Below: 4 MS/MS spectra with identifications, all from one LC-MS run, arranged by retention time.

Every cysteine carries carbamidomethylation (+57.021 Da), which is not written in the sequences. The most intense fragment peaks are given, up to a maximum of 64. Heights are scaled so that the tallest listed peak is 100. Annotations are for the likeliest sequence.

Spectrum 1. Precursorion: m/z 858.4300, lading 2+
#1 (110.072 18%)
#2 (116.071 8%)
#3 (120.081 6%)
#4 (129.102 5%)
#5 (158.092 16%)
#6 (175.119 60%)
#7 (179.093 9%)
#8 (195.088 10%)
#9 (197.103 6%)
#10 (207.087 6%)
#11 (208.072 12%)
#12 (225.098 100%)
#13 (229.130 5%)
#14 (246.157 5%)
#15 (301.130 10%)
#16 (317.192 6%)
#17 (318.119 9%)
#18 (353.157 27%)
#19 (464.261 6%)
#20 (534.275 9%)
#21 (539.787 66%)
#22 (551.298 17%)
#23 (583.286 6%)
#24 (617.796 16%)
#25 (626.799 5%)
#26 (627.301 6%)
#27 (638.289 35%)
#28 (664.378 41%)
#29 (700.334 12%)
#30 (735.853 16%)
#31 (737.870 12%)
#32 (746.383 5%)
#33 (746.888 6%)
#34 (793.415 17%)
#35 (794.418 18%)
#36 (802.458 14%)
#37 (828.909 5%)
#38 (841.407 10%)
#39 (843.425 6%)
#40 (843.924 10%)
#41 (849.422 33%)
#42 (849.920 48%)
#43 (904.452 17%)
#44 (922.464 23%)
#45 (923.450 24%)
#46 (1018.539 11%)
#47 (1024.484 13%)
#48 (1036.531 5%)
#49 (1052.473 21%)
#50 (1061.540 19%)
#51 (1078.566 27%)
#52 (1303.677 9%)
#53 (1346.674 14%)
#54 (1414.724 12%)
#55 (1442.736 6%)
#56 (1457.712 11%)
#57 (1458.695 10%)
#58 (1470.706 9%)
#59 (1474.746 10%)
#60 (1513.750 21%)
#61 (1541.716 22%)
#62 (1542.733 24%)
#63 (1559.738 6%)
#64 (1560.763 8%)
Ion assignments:
  175.119 y(1)+
  246.157 y(2)+
  317.192 y(3)+
  464.261 y(4)+
  551.298 y(5)+
  664.378 y(6)+
  793.415 y(7)+
  922.464 y(8)+
  1078.566 y(9)+
  539.787 y(9)++
  746.383 y(13)++
  225.098 b(2)+
  353.157 b(3)+
  638.289 b(6)+
  1052.473 b(9)+
  583.286 b(10)++
  626.799 b(11)++
  700.334 b(12)++
  1470.706 b(13)+
  735.853 b(13)++
  158.092 y(1)-NH3+
  229.130 y(2)-NH3+
  904.452 y(8)-H2O+
  1061.540 y(9)-NH3+
  1346.674 y(12)-NH3+
  737.870 y(13)-NH3++
  207.087 b(2)-H2O+
  617.796 b(11)-H2O++
  197.103 a(2)+
  1024.484 a(9)+
  849.422 precursor-H2O++
  849.920 precursor-NH3++
  110.072 immonium H
  120.081 immonium F
  627.301 b(11)++ isotope
  746.888 y(13)++ isotope
Top hit: SHQGLDRQ[+0.9840]ELSFAAR [99%]
Modified residues: deamidation on Q8
Precursor error: +3.9 ppm
Cleavages seen: 11 of 14
From protein: Fatty acid synthase (FASN, P49327)
Organism: Homo sapiens
Measured neutral mass: 1714.845 Da

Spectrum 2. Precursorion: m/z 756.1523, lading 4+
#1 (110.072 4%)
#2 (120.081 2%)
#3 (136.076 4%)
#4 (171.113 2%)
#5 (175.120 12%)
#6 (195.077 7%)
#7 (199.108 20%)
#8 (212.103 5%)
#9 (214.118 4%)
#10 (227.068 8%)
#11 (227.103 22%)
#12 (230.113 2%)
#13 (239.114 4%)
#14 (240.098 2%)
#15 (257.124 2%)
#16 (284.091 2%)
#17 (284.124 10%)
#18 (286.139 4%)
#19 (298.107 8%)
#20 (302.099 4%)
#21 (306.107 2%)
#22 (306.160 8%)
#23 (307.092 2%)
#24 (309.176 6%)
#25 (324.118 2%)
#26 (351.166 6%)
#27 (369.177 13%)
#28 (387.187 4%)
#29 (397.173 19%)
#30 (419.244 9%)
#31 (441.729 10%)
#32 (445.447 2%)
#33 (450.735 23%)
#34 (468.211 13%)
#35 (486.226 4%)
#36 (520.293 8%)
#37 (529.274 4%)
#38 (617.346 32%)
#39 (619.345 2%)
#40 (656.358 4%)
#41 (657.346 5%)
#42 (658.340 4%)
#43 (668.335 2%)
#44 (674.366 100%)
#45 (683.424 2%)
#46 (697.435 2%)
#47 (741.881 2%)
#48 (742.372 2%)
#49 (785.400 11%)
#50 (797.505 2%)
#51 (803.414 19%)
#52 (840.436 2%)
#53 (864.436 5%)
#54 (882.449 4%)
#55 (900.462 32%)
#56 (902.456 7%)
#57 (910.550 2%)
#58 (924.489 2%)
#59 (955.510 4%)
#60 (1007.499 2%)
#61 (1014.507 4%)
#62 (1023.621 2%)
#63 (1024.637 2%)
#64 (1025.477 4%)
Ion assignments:
  175.120 y(1)+
  306.160 y(2)+
  419.244 y(3)+
  520.293 y(4)+
  617.346 y(5)+
  309.176 y(5)++
  674.366 y(6)+
  803.414 y(7)+
  900.462 y(8)+
  450.735 y(8)++
  1014.507 y(9)+
  302.099 b(3)+
  656.358 y(6)-H2O+
  657.346 y(6)-NH3+
  785.400 y(7)-H2O+
  882.449 y(8)-H2O+
  441.729 y(8)-H2O++
  227.068 b(2)-H2O+
  284.091 b(3)-H2O+
  397.173 b(4)-H2O+
  468.211 b(5)-H2O+
  171.113 internal-GL
  199.108 internal-PT
  212.103 internal-NP
  214.118 internal-VN
  227.103 internal-PE
  230.113 internal-QT
  257.124 internal-QQ
  284.124 internal-PEG
  286.139 internal-DGL
Top hit: EDGLAQQQTQLNLRSLLVNPEGPTLMR [90%]
Modified residues: none
Precursor error: +2.9 ppm
Cleavages seen: 10 of 26
From protein: Fatty acid synthase (FASN, P49327)
Organism: Homo sapiens
Measured neutral mass: 3020.580 Da

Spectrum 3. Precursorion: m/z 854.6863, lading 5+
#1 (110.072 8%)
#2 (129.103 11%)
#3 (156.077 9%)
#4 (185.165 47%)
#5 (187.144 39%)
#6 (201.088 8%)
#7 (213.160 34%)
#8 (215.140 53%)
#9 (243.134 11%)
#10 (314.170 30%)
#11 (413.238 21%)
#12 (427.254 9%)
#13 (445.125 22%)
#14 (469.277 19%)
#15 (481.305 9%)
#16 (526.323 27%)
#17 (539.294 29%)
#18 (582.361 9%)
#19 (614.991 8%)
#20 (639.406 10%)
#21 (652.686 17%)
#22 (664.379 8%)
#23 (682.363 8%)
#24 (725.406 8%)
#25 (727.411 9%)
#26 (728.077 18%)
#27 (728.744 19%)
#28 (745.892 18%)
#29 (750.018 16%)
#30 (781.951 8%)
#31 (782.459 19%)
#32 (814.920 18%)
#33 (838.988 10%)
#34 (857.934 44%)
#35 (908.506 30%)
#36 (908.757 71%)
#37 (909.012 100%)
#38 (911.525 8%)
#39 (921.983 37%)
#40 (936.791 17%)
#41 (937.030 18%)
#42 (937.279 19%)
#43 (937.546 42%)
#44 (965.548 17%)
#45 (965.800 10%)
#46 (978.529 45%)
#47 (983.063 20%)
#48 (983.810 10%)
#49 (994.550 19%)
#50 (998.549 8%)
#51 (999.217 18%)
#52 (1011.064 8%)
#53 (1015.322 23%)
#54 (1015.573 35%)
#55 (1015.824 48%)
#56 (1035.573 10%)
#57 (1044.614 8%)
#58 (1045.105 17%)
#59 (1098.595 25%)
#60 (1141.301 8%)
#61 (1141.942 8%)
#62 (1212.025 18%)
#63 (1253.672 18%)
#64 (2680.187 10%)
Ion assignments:
  664.379 y(6)+
  539.294 y(9)++
  745.892 y(13)++
  857.934 y(15)++
  921.983 y(16)++
  614.991 y(16)+++
  978.529 y(17)++
  652.686 y(17)+++
  728.077 y(19)+++
  998.549 y(27)+++
  213.160 b(2)+
  413.238 b(4)+
  526.323 b(5)+
  639.406 b(6)+
  1044.614 b(20)++
  185.165 a(2)+
  314.170 internal-LEA
  427.254 internal-LEAL
  110.072 immonium H
Top hit: VLEALLPLKGLEERVAAAVDLIIKSHQGLDRQELSFAAR [90%]
Modified residues: none
Precursor error: -1.3 ppm
Cleavages seen: 12 of 38
From protein: Fatty acid synthase (FASN, P49327)
Organism: Homo sapiens
Measured neutral mass: 4268.395 Da

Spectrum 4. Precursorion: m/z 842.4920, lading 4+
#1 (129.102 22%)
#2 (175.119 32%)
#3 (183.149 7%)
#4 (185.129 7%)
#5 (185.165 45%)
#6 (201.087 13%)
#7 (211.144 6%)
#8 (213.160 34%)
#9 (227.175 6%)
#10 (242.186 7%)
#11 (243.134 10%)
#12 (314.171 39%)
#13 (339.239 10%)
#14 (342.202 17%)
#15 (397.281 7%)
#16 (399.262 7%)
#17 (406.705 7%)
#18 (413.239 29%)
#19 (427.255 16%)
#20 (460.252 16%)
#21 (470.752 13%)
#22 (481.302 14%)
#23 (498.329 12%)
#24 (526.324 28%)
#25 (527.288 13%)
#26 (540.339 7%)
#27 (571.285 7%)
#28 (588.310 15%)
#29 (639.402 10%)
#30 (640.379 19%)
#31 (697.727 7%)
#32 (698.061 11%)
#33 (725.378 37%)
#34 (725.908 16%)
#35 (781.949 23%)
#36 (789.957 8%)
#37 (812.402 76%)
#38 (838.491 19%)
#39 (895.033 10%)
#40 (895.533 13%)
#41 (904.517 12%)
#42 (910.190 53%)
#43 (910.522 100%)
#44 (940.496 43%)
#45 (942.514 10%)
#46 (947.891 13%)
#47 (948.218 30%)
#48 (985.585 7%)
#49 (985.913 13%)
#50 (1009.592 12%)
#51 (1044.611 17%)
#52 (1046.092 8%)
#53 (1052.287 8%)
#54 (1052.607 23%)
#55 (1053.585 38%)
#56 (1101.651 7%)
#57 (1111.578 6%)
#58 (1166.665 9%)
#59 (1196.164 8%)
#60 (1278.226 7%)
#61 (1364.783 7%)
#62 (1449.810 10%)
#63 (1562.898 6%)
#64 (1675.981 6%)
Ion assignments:
  175.119 y(1)+
  460.252 y(4)+
  588.310 y(5)+
  812.402 y(7)+
  406.705 y(7)++
  940.496 y(8)+
  470.752 y(8)++
  314.171 y(8)+++
  1053.585 y(9)+
  527.288 y(9)++
  1166.665 y(10)+
  640.379 y(11)++
  427.255 y(11)+++
  1046.092 y(19)++
  697.727 y(19)+++
  1364.783 y(25)++
  910.190 y(25)+++
  947.891 y(26)+++
  985.585 y(27)+++
  213.160 b(2)+
  342.202 b(3)+
  413.239 b(4)+
  526.324 b(5)+
  639.402 b(6)+
  1044.611 b(20)++
  571.285 y(5)-NH3+
  185.165 a(2)+
  498.329 a(5)+
  183.149 internal-LP-CO
  185.129 internal-AL
  201.087 internal-EA
  211.144 internal-LP
  227.175 internal-LL
  242.186 internal-LK
  243.134 internal-LE
  339.239 internal-PLK
  698.061 y(19)+++ isotope
  910.522 y(25)+++ isotope
  948.218 y(26)+++ isotope
  985.913 y(27)+++ isotope
Top hit: VLEALLPLKGLEERVAAAVDLIIKSHQGLDR [99%]
Modified residues: none
Precursor error: -0.3 ppm
Cleavages seen: 14 of 30
From protein: Fatty acid synthase (FASN, P49327)
Organism: Homo sapiens
Measured neutral mass: 3365.939 Da

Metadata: In terms of species, the sample is from Homo sapiens. Digestion was done with trypsin. Fragmentation = HCD.